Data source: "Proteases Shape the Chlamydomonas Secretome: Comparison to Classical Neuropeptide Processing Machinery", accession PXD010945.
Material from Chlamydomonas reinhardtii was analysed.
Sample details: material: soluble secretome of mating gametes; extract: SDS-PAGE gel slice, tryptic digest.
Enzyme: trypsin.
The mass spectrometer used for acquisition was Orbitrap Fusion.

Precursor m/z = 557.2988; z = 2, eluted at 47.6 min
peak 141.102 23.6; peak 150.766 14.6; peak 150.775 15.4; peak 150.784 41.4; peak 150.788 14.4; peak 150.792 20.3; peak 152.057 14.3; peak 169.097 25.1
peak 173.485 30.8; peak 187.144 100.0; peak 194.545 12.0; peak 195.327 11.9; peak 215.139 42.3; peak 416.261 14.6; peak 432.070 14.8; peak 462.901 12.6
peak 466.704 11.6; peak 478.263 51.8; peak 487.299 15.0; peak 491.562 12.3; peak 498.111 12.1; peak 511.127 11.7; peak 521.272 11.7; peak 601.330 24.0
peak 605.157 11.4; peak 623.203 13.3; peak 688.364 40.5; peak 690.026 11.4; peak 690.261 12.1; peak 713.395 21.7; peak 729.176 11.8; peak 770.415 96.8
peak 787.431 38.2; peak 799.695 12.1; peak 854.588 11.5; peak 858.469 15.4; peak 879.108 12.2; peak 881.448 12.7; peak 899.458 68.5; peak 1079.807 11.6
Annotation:
416.26  y3 +IQR
487.30  y4 +A
713.40  y6 +PE
770.42  y7 +G
899.46  y8 +E
215.14  b2 +TL
881.45  y8-H2O
187.14  a2
Top candidate: TLEGPEAIQR 0.99
Modifications: none | Calculated monoisotopic mass: 1112.5826 Da | Explained intensity: 39% | Backbone bonds with an ion: 5 of 9 | Protein's organism: Chlamydomonas reinhardtii | Precursor neutral mass: 1112.583 Da